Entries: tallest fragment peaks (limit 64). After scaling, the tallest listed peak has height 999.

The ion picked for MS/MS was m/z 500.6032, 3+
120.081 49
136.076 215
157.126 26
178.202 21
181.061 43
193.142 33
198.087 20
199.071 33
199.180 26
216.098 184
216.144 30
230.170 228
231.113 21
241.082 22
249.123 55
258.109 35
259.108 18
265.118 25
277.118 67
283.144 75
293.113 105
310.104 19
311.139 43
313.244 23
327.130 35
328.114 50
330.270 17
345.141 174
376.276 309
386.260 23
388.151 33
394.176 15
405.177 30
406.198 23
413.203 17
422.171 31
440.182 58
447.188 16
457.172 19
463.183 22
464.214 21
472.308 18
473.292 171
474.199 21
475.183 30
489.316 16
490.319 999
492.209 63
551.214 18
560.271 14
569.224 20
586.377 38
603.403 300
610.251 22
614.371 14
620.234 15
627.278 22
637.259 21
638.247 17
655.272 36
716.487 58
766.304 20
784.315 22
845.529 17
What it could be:
1. SQEFYELLNK(+229.16) (confident, 99%)
Mods: a TMT 6/10/11-plex tag on K10
Formula: C66[13C]4H107N14[15N]O21
Theoretical neutral mass: 1498.7870 Da
Error: +0.5 ppm
Explained intensity: 88%
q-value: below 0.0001
From protein: Iodotyrosine deiodinase 1 (Iyd, Q9DCX8)
Organism: Mus musculus
Measured neutral mass: 1498.788 Da
Residues whose order the peaks leave open: S1-Q2
Matched peaks:
y1: 376.276
y2: 490.319
y3: 603.403
y4: 716.487
y5: 845.529
b2: 216.098
b3: 345.141
b4: 492.209
b5: 655.272
b6: 784.315
y2-H2O: 472.308
y2-NH3: 473.292
y3-NH3: 586.377
b2-H2O: 198.087
b2-NH3: 199.071
b3-H2O: 327.130
b3-NH3: 328.114
b4-H2O: 474.199
b4-NH3: 475.183
b5-H2O: 637.259
b5-NH3: 638.247
b6-H2O: 766.304
a4: 464.214
a5: 627.278
EF-CO internal: 249.123
QE internal: 258.109
EF-H2O internal: 259.108
YE-CO internal: 265.118
EF internal: 277.118
FY-CO internal: 283.144
YE internal: 293.113
FY internal: 311.139
QEF internal: 405.177
YEL internal: 406.198
EFY-H2O internal: 422.171
EFY internal: 440.182
EFYE internal: 569.224
imm(F): 120.081
imm(Y): 136.076
cleaved tag: 230.170

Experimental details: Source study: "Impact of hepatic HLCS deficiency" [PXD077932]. Material from Mus musculus was analysed. The sample: run type: fraction series; material: liver; genotype: Hlcs floxed; time: 24 h fasted; tmt mix: eGFP-injected control and iCre-injected Hlcs liver knockout; fraction: 13. Digestion protease: trypsin. Data were collected with HCD fragmentation on Orbitrap Fusion Lumos.